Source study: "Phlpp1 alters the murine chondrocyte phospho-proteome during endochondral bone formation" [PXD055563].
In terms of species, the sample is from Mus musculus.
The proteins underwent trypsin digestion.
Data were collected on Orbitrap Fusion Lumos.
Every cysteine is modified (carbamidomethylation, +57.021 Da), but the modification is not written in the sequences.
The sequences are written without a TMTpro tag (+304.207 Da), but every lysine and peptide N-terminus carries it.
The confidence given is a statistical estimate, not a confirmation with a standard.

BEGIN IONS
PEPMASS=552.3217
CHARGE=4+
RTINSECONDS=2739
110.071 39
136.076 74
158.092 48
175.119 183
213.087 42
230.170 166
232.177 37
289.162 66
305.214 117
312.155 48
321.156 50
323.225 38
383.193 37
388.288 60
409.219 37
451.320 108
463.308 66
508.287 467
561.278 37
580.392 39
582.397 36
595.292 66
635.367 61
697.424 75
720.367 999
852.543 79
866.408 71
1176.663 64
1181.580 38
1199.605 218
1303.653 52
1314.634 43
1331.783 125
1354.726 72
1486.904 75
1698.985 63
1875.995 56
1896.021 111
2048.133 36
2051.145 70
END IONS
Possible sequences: {"KN(deam)SKDPDVAYR": 0.99}
PTMs: deamidation on N2
Precursor error: +0.1 ppm
Intensity explained: 59%
Order not shown by the fragments: K1-N2, S3-D5, P6-D7, A9-Y10
Fragment assignments: imm Y 136.076, y1-NH3 158.092, y1 175.119, internal DP 213.087, cleaved tag 305.214, internal PDV 312.155, y2-NH3 321.156, internal PDVA 383.193, y3 409.219, y4 508.287, internal N(deam)SK 635.367, y6 720.367, b2 852.543, y9 1354.726, b5 1486.904, b7 1698.985